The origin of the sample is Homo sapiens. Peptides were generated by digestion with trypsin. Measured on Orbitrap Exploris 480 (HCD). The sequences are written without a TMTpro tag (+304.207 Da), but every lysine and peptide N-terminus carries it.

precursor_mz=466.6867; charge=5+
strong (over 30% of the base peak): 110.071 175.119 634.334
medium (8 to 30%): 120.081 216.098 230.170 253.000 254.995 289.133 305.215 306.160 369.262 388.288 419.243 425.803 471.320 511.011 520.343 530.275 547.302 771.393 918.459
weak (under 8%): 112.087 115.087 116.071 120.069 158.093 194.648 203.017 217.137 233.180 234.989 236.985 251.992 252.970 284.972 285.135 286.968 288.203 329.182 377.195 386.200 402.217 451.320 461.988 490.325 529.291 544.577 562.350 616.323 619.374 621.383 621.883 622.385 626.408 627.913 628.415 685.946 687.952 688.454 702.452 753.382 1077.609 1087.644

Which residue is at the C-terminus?
R = arginine.

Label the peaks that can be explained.
110.071 -> imm H | 112.087 -> imm R-NH3 | 120.081 -> imm F | 158.093 -> y1-NH3 | 175.119 -> y1 | 216.098 -> int. SQ | 285.135 -> int. FH | 289.133 -> y2-NH3 | 305.215 -> whole tag | 306.160 -> y2 | 329.182 -> int. SQL | 369.262 -> b1++ | 377.195 -> y6-H2O++ | 386.200 -> y6++ | 402.217 -> y3-NH3 | 419.243 -> y3 | 425.803 -> b2++ | 471.320 -> b4+++ | 490.325 -> b3++ | 520.343 -> b5+++ | 529.291 -> y4-H2O | 530.275 -> y4-NH3 | 547.302 -> y4 | 562.350 -> int. EK | 616.323 -> y5-H2O | 634.334 -> y5 | 753.382 -> y6-H2O | 771.393 -> y6 | 918.459 -> y7

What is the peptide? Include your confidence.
{"KIEKFHSQLMR": "very high"}

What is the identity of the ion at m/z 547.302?
Peak m/z 547.302 -> y4: the last 4 residues (QLMR), charge 1+.